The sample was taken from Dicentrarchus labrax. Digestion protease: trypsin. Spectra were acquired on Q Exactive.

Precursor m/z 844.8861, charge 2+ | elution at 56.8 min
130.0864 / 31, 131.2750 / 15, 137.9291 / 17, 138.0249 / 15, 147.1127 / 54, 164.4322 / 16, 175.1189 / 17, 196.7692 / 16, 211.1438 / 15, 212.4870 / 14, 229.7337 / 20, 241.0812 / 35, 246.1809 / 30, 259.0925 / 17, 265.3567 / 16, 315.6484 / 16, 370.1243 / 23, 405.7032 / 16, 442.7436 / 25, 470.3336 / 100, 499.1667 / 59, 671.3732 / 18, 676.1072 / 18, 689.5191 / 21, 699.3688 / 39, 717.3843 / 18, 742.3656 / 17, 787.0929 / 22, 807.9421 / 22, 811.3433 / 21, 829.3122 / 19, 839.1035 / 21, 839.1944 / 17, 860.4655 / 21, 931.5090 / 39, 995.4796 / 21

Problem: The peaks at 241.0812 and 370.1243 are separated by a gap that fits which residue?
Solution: The peaks are 129.0431 apart, matching glutamate (E) with residue mass 129.0426.

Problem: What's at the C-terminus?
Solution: Lysine, written K.

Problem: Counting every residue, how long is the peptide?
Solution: It has 14 residues.

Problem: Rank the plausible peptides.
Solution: [-17.0265]-QEEEMQAKDEELVK, almost certain

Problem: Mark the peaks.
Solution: 130.0864: y1-NH3, 147.1127: y1, 241.0812: b2, 246.1809: y2, 370.1243: b3, 499.1667: b4, 860.4655: y7, 931.5090: y8

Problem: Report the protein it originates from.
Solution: Myosin, heavy chain 10, non-muscle (LOC127354065, A0A8C4I0J8), residues 892 to 905; the same sequence is also encoded elsewhere (other genes: 1).

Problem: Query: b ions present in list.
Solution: b2, b3 and b4.

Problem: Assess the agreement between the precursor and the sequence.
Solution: m/z calculated: 844.8878. Resulting error: -2.0 ppm.

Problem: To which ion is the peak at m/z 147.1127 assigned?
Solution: The peak at m/z 147.1127 comes from y1, that is, the last residue (K), charge 1+.